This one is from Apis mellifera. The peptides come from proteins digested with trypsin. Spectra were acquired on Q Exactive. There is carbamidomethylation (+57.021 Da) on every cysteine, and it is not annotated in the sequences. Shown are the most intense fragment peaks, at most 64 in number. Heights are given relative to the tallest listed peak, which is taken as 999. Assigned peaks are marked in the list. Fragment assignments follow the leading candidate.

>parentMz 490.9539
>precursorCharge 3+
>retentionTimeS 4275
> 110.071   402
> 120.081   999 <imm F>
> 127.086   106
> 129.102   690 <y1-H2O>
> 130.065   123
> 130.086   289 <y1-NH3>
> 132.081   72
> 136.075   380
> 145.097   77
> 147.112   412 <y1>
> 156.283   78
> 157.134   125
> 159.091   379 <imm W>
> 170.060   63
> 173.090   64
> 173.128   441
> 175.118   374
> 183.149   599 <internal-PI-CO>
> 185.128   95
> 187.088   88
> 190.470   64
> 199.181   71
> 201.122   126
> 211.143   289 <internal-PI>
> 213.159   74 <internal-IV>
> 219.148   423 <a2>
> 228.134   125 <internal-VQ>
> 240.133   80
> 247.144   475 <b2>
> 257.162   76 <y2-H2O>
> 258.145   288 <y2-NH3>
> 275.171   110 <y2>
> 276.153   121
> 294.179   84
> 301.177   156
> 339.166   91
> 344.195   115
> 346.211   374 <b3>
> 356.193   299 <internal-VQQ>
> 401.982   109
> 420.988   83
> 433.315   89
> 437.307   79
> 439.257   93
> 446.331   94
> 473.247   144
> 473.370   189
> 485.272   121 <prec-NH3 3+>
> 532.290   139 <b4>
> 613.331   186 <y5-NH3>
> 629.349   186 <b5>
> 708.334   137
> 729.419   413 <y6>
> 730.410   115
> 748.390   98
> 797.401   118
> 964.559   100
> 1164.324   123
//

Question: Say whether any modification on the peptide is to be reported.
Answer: No.

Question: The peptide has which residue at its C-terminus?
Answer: K, that is, lysine.

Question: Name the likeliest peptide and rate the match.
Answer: VFVWPIVQQVQK
Match confidence: 99%

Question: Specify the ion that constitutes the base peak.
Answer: m/z 120.081: imm F, the immonium ion of phenylalanine.